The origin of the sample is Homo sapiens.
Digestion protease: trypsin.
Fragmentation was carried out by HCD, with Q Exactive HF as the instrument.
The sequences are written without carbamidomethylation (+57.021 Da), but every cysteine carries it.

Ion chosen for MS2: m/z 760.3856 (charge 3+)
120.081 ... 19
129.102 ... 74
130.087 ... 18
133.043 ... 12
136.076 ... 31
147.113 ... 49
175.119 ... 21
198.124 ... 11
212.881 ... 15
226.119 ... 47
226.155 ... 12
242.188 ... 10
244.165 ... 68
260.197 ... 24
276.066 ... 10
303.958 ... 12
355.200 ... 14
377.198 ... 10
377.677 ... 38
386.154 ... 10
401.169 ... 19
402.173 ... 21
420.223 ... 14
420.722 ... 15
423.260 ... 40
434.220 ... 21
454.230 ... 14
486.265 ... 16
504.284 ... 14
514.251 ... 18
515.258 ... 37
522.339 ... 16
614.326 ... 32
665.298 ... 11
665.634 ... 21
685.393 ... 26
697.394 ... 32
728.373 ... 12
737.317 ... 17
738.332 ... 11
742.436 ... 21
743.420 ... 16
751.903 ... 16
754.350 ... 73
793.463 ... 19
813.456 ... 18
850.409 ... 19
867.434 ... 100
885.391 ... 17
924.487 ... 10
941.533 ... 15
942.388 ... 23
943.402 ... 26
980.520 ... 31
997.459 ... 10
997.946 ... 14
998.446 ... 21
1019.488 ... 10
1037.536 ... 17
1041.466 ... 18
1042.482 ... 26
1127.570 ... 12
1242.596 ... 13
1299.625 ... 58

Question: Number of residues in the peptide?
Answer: Length: 19 residues.

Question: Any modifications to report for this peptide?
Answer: Yes, report deamidation on N10.

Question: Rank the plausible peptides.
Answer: NPQREEIIGN[+0.9840]GEQQYVYLK
ID confidence: 99%

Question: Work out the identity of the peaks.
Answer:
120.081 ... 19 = ?
129.102 ... 74 = y1-H2O
130.087 ... 18 = y1-NH3
133.043 ... 12 = ?
136.076 ... 31 = Imm-Y
147.113 ... 49 = y1
175.119 ... 21 = ?
198.124 ... 11 = internal-PQ-CO
212.881 ... 15 = ?
226.119 ... 47 = internal-PQ
226.155 ... 12 = ?
242.188 ... 10 = y2-H2O
244.165 ... 68 = ?
260.197 ... 24 = y2
276.066 ... 10 = ?
303.958 ... 12 = ?
355.200 ... 14 = ?
377.198 ... 10 = ?
377.677 ... 38 = b6++
386.154 ... 10 = ?
401.169 ... 19 = ?
402.173 ... 21 = ?
420.223 ... 14 = ?
420.722 ... 15 = ?
423.260 ... 40 = y3
434.220 ... 21 = b7++
454.230 ... 14 = ?
486.265 ... 16 = ?
504.284 ... 14 = ?
514.251 ... 18 = ?
515.258 ... 37 = ?
522.339 ... 16 = ?
614.326 ... 32 = ?
665.298 ... 11 = ?
665.634 ... 21 = ?
685.393 ... 26 = y5
697.394 ... 32 = ?
728.373 ... 12 = ?
737.317 ... 17 = b6-NH3
738.332 ... 11 = ?
742.436 ... 21 = ?
743.420 ... 16 = ?
751.903 ... 16 = ?
754.350 ... 73 = b6
793.463 ... 19 = ?
813.456 ... 18 = y6
850.409 ... 19 = b7-NH3
867.434 ... 100 = b7
885.391 ... 17 = ?
924.487 ... 10 = y7-NH3
941.533 ... 15 = ?
942.388 ... 23 = ?
943.402 ... 26 = ?
980.520 ... 31 = b8
997.459 ... 10 = ?
997.946 ... 14 = ?
998.446 ... 21 = ?
1019.488 ... 10 = ?
1037.536 ... 17 = b9
1041.466 ... 18 = ?
1042.482 ... 26 = ?
1127.570 ... 12 = y9
1242.596 ... 13 = y10
1299.625 ... 58 = y11

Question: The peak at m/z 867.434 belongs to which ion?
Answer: That's b7 at m/z 867.434, in other words the first 7 residues (NPQREEI), charge 1+.

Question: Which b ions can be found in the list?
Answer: b6, b7, b8 and b9.